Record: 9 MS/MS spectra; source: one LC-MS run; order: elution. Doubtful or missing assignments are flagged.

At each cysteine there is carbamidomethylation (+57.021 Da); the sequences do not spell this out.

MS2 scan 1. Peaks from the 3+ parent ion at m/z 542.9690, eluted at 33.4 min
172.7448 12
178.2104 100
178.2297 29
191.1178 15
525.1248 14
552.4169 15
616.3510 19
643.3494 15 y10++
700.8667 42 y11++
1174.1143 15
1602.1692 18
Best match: LLDK(gg)TTVSHNTKR
Confidence in the match: 45%
Alternative assignments: LLDKTTVSHNTK(gg)R [10%]
These differ only in where the modification sits.

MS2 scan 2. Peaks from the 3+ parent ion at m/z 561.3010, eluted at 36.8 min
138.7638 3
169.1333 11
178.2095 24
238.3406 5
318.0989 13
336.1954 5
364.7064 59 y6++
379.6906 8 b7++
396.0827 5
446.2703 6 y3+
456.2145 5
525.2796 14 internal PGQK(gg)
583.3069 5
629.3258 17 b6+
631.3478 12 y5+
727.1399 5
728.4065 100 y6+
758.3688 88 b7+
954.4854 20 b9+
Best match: KGQDSIEPVPGQK(gg)GK
Confidence in the match: 85%
Alternative assignments: KGQDSIEPVPGQKGK(gg) [5%]
These differ only in where the modification sits.

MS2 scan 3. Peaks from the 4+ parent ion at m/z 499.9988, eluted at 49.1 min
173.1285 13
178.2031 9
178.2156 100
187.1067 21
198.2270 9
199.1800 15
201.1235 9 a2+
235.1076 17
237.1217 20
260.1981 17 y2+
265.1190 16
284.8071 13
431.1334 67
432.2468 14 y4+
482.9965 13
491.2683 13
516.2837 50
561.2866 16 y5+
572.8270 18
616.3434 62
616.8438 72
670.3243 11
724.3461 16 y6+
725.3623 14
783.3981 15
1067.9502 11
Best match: LDTK(gg)EEKSVEYEGDLK
Confidence in the match: 45%
Alternative assignments: LDTKEEK(gg)SVEYEGDLK [45%]
These differ only in where the modification sits.

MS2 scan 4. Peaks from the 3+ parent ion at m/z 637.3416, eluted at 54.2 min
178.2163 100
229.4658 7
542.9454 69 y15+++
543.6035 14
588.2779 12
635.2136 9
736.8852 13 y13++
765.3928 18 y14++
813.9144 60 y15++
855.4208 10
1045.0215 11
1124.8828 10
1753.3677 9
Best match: LGLPGDEVDNK(gg)VKGAAGR
Confidence in the match: 35%
Alternative assignments: LGLPGDEVDNKVK(gg)GAAGR [20%]
These differ only in where the modification sits.

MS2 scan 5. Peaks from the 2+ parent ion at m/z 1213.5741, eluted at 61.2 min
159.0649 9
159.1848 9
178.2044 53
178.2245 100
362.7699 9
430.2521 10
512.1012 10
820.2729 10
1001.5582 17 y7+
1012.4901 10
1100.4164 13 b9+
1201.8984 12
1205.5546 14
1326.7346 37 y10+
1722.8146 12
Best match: FHMDSETHDPIDLQTK(gg)ELR
Confidence in the match: 60%

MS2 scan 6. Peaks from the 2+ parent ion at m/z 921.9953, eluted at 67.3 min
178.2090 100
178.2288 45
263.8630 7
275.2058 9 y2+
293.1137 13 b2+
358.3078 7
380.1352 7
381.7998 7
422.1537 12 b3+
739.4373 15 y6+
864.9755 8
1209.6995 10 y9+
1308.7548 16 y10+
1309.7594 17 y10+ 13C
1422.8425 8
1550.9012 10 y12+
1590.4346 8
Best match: YEEIVK(gg)EVSTYIKK
Confidence in the match: 90%

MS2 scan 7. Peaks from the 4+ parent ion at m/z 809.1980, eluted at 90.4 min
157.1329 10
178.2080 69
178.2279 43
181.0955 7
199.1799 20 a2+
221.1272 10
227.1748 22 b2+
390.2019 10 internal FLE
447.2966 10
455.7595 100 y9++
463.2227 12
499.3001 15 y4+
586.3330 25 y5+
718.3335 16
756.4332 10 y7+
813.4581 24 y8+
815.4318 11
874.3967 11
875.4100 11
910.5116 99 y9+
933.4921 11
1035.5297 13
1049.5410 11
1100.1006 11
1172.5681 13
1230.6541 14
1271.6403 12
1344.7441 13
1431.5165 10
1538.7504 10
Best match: ILTFLETYLASGHQK(gg)PLPTVPGGLSPVQR
Confidence in the match: 60%

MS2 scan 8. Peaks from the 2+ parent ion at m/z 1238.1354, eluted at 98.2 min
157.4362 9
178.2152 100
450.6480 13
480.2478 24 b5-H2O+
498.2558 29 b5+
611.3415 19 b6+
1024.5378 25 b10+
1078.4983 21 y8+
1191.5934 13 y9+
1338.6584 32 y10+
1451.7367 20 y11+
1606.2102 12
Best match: (pyro)-QATTIIADNIIFLSDQTKEK(gg)E
Confidence in the match: 50%
Alternative assignments: (pyro)-QATTIIADNIIFLSDQTK(gg)EKE [40%]
These differ only in where the modification sits.

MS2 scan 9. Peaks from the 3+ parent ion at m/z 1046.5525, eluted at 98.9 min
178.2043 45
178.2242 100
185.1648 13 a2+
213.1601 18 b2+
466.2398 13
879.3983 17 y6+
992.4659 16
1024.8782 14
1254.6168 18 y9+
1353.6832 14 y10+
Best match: VILSTNIAETSITINDVVYVIDSCK(gg)QK
Confidence in the match: 55%

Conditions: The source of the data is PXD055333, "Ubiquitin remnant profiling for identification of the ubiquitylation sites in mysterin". The sample analysed here came from Homo sapiens. Sample details: strain: HEK293T; material: cells; genotype: mysterin RING finger mutant (H4014N) overexpression; extract: K-ε-GG ubiquitin remnant peptide enrichment. Enzymatic digestion was performed using trypsin. Peptides were fragmented with HCD and the spectra were recorded on Orbitrap Fusion Lumos.